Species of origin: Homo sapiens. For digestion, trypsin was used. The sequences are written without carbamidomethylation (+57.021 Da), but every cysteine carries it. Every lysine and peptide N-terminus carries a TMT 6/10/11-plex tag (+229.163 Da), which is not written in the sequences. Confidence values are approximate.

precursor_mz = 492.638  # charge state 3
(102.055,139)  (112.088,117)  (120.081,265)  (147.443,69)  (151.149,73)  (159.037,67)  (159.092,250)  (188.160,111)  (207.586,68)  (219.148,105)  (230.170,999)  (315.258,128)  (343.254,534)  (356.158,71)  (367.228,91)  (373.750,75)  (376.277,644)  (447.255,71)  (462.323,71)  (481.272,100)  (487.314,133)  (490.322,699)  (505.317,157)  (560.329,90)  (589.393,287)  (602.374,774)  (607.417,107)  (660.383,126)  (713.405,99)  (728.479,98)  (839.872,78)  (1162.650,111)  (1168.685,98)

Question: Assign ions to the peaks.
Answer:
m/z 376.277: y(1) +K
m/z 505.317: y(2) +E
m/z 602.374: y(3) +P
m/z 343.254: b(1) +L
m/z 490.322: b(2) +F
m/z 589.393: b(3) +V
m/z 487.314: y(2)-H2O
m/z 713.405: y(4)-H2O
m/z 315.258: a(1)
m/z 462.323: a(2)
m/z 102.055: imm(E)
m/z 112.088: imm(R-NH3)
m/z 120.081: imm(F)
m/z 230.170: intact tag

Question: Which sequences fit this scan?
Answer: LFVREPEK
Assignment confidence: 0.98

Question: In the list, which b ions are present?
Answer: b1, b2 and b3.

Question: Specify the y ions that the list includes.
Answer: y1, y2 and y3.

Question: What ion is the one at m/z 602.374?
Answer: The ion observed at m/z 602.374 is y(3). It represents the last 3 residues (PEK), charge 1+.